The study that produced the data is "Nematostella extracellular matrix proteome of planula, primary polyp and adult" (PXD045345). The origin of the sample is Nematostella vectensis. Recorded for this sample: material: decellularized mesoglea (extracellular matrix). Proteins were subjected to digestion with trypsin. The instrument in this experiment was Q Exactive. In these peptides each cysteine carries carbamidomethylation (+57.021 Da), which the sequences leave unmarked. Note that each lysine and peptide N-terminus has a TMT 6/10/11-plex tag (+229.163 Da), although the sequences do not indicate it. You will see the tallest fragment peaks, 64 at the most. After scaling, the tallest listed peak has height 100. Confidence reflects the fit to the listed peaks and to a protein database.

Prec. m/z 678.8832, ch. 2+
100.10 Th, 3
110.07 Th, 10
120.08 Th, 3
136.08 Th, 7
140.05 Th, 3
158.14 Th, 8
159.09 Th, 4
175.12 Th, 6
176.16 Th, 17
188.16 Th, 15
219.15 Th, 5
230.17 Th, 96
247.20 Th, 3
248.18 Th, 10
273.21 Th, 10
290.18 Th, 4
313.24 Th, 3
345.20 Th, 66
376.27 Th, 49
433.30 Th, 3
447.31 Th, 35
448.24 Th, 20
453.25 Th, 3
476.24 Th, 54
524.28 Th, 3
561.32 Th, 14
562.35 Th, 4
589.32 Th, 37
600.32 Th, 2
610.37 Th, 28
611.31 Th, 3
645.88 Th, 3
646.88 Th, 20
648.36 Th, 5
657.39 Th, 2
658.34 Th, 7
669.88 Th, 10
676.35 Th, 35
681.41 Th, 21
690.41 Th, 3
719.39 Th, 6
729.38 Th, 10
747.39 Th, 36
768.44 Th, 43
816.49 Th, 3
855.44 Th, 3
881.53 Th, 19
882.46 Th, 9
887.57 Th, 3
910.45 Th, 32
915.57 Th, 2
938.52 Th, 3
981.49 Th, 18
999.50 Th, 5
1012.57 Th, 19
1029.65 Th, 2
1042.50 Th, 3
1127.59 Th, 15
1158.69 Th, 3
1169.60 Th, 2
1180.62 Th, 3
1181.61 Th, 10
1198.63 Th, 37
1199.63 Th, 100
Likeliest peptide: DMLSAYAK, confident, 99%
PTMs: only the fixed ones; Precursor mass error: -0.5 ppm; Backbone bonds with an ion: 7 of 7; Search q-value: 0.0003; Observed mass: 1355.752 Da; Residues the ladder does not order: none
Fragment annotation:
230.17  whole tag
345.20  b1
476.24  b2
376.27  y1
768.44  y5
589.32  b3
747.39  b5
447.31  y2
676.35  b4
910.45  b6
610.37  y3
681.41  y4
448.24  a2
1012.57  y7
881.53  y6
981.49  b7
561.32  a3
729.38  b5-H2O
669.88  precursor-H2O++
882.46  a6
136.08  Y immonium
658.34  b4-H2O
719.39  a5
648.36  a4